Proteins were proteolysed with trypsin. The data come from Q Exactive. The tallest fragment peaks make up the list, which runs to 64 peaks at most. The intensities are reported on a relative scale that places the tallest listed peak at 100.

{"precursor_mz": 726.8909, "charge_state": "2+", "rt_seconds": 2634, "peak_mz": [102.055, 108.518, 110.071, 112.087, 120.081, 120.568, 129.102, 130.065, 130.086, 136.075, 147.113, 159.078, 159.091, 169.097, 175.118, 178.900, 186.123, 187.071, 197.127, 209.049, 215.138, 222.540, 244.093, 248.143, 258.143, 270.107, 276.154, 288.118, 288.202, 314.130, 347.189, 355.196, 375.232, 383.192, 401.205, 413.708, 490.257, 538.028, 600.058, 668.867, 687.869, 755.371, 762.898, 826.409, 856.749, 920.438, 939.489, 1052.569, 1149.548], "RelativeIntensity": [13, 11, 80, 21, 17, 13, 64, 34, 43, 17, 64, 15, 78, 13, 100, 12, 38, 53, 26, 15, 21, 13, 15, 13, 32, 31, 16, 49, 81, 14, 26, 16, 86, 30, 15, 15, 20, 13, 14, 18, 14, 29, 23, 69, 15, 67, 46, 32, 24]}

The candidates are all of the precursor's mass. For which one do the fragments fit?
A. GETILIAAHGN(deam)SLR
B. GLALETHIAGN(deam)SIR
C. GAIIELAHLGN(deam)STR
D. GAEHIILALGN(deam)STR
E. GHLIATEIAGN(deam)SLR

Selected: A, GETILIAAHGN(deam)SLR.

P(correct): 0.99
Assignments: 102.055 imm(E), 110.071 imm(H), 112.087 imm(R-NH3), 159.078 a2, 175.118 y1, 187.071 b2, 197.127 internal TI-H2O, 215.138 internal TI, 270.107 b3-H2O, 288.118 b3, 288.202 y2, 375.232 y3, 383.192 b4-H2O, 401.205 b4, 413.708 y8++, 490.257 y4, 755.371 y7, 826.409 y8, 939.489 y9, 1052.569 y10